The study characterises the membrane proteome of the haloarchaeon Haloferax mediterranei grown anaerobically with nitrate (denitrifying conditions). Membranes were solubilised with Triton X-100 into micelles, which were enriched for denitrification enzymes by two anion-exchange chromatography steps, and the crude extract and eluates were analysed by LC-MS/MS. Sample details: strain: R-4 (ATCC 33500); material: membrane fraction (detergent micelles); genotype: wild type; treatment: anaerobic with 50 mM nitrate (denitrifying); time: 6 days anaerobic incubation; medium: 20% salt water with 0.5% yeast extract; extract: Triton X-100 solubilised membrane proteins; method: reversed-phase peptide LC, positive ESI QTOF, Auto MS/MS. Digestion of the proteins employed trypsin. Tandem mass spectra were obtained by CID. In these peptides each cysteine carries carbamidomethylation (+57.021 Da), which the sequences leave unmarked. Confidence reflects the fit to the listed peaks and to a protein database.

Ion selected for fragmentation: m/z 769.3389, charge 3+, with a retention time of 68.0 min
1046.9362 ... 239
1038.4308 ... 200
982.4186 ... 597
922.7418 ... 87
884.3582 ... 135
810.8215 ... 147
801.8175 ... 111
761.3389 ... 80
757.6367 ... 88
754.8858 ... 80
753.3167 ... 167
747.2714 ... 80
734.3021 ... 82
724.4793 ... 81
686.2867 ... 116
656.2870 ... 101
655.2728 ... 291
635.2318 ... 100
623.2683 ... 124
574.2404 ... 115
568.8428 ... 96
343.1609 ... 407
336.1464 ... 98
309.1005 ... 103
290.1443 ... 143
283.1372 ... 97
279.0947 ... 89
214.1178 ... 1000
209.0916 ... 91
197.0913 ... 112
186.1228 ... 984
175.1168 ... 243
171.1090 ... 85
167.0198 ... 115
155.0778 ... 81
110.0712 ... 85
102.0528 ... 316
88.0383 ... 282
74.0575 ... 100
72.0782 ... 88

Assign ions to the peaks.
72.0782 -> Imm-V | 88.0383 -> Imm-D | 110.0712 -> Imm-H | 175.1168 -> y1 | 186.1228 -> a2 | 197.0913 -> b2-NH3 | 214.1178 -> b2 | 290.1443 -> y2 | 343.1609 -> b3 | 574.2404 -> y9++ | 635.2318 -> y5 | 734.3021 -> y6 | 753.3167 -> y13++ | 801.8175 -> y14-H2O++ | 810.8215 -> y14++ | 884.3582 -> y15++ | 982.4186 -> y17++ | 1038.4308 -> y18-NH3++ | 1046.9362 -> y18++

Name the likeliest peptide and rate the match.
NVEPVFDSGVDHFEVDDDDR
Match confidence: high, 99%